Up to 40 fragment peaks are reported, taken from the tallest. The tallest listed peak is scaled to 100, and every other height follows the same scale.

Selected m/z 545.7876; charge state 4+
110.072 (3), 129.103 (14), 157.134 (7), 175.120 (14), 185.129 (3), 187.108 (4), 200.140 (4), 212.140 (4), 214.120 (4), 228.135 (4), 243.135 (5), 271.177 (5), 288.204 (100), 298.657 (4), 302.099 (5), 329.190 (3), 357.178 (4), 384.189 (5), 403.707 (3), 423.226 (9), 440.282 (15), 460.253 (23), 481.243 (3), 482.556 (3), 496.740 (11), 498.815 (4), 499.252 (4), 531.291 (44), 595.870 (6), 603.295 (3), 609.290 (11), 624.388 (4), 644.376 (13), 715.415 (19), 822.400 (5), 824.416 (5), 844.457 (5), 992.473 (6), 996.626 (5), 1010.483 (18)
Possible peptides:
1. N[Deamidated]GTKPPLDADVNLEAIAGDLR (0.99)
Modified residues: deamidation on N1
Calculated mass: 2179.1121 Da
Mass error: +4.2 ppm
Cleavages seen: 11 of 20
Species: Homo sapiens
Precursor neutral mass: 2179.121 Da
Order not fixed by the main ion series: N1-P5, L7-D8, A9-D10, V11-L13, G18-D19
Marked peaks:
m/z 175.120: y1
m/z 288.204: y2
m/z 460.253: y4
m/z 531.291: y5
m/z 644.376: y6
m/z 715.415: y7
m/z 844.457: y8
m/z 499.252: b5
m/z 298.657: b6 2+
m/z 824.416: b8
m/z 1010.483: b10
m/z 271.177: y2-NH3
m/z 384.189: b4-H2O
m/z 481.243: b5-H2O
m/z 403.707: b8-H2O 2+
m/z 992.473: b10-H2O
m/z 496.740: b10-H2O 2+
m/z 603.295: b12-H2O 2+
m/z 157.134: internal AI-CO
m/z 185.129: internal AI
m/z 200.140: internal NL-CO
m/z 214.120: internal VN
m/z 228.135: internal NL
m/z 243.135: internal LE
m/z 302.099: internal DAD
m/z 357.178: internal NLE
m/z 423.226: internal PPLD
m/z 609.290: internal PPLDAD

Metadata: Sample: Homo sapiens. The proteins had been digested by trypsin. Ion dissociation was performed by HCD.